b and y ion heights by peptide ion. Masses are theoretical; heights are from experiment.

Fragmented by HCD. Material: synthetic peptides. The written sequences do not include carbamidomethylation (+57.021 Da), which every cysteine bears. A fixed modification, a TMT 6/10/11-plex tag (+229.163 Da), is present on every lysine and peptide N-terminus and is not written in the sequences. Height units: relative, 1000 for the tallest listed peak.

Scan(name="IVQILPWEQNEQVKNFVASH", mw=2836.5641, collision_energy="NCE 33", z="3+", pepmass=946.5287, mz=np.array([1341.75, 1298.24, 1262.72, 1213.19, 1208.72, 1139.65, 1082.63, 1078.06, 1031.58, 1021.52, 815.43, 796.55, 751.40, 683.47, 674.33, 570.38, 565.83, 560.28, 442.32, 343.25, 314.15, 243.11, 156.08]), intensity=np.array([120, 150, 80, 110, 110, 70, 120, 60, 130, 100, 80, 1000, 60, 670, 60, 360, 50, 40, 180, 240, 300, 420, 950]), label=["b19²⁺", "b18²⁺", "b17²⁺", "b16²⁺", "b8", "b15²⁺", "b14²⁺", "y16²⁺", "y7", "y15²⁺", "y12²⁺", "b5", "y11²⁺", "b4", "y6", "b3", "y8²⁺", "y5", "b2", "b1", "y3", "y2", "y1"])

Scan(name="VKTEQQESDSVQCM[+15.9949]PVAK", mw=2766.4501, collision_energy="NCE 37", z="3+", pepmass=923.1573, mz=np.array([1689.91, 1590.84, 1503.81, 1388.78, 1301.75, 1264.66, 1172.70, 1078.56, 1044.65, 989.50, 950.50, 916.59, 909.49, 845.46, 795.92, 790.47, 787.54, 752.41, 694.89, 686.50, 651.38, 643.43, 586.86, 546.38, 522.83, 458.80, 447.31, 395.74, 394.28, 376.28, 343.75, 329.24, 322.22]), intensity=np.array([20, 30, 60, 10, 50, 10, 50, 30, 80, 30, 40, 90, 140, 120, 430, 50, 20, 710, 110, 80, 240, 1000, 190, 140, 120, 120, 570, 10, 20, 380, 30, 70, 60]), label=["b11", "b10", "b9", "b8", "b7", "y9", "b6", "y7", "b5", "b13²⁺", "y6", "b4", "b12²⁺", "b11²⁺", "b10²⁺", "y5", "b3", "b9²⁺", "b8²⁺", "b2", "b7²⁺", "y4", "b6²⁺", "y3", "b5²⁺", "b4²⁺", "y2", "y5²⁺", "b3²⁺", "y1", "b2²⁺", "b1", "y4²⁺"])

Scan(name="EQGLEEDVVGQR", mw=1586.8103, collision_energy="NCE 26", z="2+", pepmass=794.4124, mz=np.array([1413.71, 1285.65, 1229.61, 1228.63, 1129.56, 1101.55, 1044.53, 1030.49, 931.45, 915.46, 802.41, 786.42, 673.36, 657.38, 558.34, 544.29, 487.27, 459.27, 360.20, 359.21, 175.12]), intensity=np.array([160, 70, 290, 270, 170, 180, 50, 1000, 100, 160, 210, 520, 190, 100, 960, 60, 170, 60, 100, 320, 190]), label=["b11", "b10", "y11", "b9", "b8", "y10", "y9", "b7", "y8", "b6", "y7", "b5", "y6", "b4", "y5", "b3", "b2", "y4", "y3", "b1", "y1"])

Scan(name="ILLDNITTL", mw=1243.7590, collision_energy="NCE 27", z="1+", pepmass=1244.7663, mz=np.array([1113.67, 1012.62, 911.58, 902.52, 798.49, 789.44, 684.45, 569.42, 456.34, 343.25]), intensity=np.array([390, 470, 1000, 40, 560, 10, 830, 310, 320, 230]), label=["b8", "b7", "b6", "y8", "b5", "y7", "b4", "b3", "b2", "b1"])

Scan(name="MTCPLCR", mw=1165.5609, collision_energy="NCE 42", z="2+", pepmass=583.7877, mz=np.array([832.43, 806.36, 719.34, 705.32, 622.29, 545.29, 462.26, 448.23, 361.21, 353.16, 335.15, 175.12]), intensity=np.array([30, 90, 70, 90, 1000, 320, 880, 50, 750, 70, 190, 990]), label=["b5", "y6", "b4", "y5", "b3", "y4", "b2", "y3", "b1", "y5²⁺", "y2", "y1"])

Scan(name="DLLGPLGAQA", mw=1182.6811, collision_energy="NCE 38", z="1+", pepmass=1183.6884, mz=np.array([966.58, 895.55, 838.52, 725.44, 628.39, 571.37, 556.31, 458.28, 345.20, 218.11]), intensity=np.array([20, 60, 50, 50, 300, 320, 20, 660, 1000, 30]), label=["b8", "b7", "b6", "b5", "b4", "b3", "y6", "b2", "b1", "y2"])